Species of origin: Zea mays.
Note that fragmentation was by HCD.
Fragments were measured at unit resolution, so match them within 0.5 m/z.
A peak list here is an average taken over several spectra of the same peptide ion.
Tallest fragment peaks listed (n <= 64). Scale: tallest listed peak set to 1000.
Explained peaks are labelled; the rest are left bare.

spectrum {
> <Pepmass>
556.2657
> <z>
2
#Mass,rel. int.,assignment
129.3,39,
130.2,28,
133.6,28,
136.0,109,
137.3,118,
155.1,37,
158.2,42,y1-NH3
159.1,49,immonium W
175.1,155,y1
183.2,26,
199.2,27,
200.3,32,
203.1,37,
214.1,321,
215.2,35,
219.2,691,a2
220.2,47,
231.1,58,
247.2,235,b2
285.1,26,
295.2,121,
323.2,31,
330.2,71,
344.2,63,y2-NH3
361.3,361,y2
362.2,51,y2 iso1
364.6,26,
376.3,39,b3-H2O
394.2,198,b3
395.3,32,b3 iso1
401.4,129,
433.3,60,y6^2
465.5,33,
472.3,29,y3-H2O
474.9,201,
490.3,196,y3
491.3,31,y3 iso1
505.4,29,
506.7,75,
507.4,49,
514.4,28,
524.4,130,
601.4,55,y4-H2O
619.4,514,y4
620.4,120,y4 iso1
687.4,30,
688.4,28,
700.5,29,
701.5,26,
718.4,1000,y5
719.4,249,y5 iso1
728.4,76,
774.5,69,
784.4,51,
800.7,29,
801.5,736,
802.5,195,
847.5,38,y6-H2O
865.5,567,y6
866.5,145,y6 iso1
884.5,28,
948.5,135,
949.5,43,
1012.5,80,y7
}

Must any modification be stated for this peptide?
Yep: oxidation on M3.

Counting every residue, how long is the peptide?
8 residues long.

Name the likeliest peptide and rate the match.
VFM[+15.9949]VEEWR, probability 99%

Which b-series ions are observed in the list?
b2 and b3.